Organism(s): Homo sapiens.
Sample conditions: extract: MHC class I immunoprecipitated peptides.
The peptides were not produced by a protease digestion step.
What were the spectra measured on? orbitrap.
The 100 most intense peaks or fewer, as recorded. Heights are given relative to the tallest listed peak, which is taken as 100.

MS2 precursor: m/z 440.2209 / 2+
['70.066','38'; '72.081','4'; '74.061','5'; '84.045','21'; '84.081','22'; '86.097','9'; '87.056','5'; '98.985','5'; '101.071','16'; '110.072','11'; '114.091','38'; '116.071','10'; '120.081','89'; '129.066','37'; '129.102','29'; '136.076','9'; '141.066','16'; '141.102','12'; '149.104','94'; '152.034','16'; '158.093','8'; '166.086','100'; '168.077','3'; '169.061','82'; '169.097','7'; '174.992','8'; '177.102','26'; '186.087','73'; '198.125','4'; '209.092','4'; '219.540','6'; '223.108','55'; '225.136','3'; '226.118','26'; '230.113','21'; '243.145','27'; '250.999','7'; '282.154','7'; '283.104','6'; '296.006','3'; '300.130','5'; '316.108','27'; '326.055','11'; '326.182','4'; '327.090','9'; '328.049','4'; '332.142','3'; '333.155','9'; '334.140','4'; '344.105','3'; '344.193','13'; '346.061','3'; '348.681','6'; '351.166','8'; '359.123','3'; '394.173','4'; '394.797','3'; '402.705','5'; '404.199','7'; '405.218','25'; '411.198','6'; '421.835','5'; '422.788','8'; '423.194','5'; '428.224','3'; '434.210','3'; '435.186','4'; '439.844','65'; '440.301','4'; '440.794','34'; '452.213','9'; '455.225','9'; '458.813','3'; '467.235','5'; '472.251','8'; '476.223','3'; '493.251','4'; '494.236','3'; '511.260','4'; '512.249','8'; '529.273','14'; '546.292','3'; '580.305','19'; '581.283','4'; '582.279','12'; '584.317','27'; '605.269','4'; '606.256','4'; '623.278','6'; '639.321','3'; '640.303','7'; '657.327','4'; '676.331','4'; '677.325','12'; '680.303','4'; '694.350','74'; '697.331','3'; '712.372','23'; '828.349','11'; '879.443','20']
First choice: GQNKTQGF (prob. 0.99)
Modified residues: none
Mass error: +3.0 ppm
Explained intensity: 48%
Backbone bonds with an ion: 6 of 7
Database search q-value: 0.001
Source protein: Phytanoyl-CoA dioxygenase, peroxisomal (PHYH, O14832)
Location: 267-274
Protein's organism: Homo sapiens
Neutral mass: 878.427 Da
Identified fragments: y1 166.086; y2 223.108; y3 351.166; y4 452.213; y5 580.305; y6 694.350; b2 186.087; b3 300.130; b4 428.224; b5 529.273; b6 657.327; y3-H2O 333.155; y3-NH3 334.140; y4-NH3 435.186; y6-NH3 677.325; y7-H2O++ 402.705; b2-H2O 168.077; b2-NH3 169.061; b3-NH3 283.104; b4-NH3 411.198; b5-H2O 511.260; b5-NH3 512.249; b6-H2O 639.321; b6-NH3 640.303; b7-NH3 697.331; a2 158.093; int TQ 230.113; int NK 243.145; int NKT-H2O 326.182; int NKT 344.193; int QNKT 472.251; imm. T 74.061; imm. Q-NH3 84.045; imm. K-NH3 84.081; imm. N 87.056; imm. Q 101.071; imm. F 120.081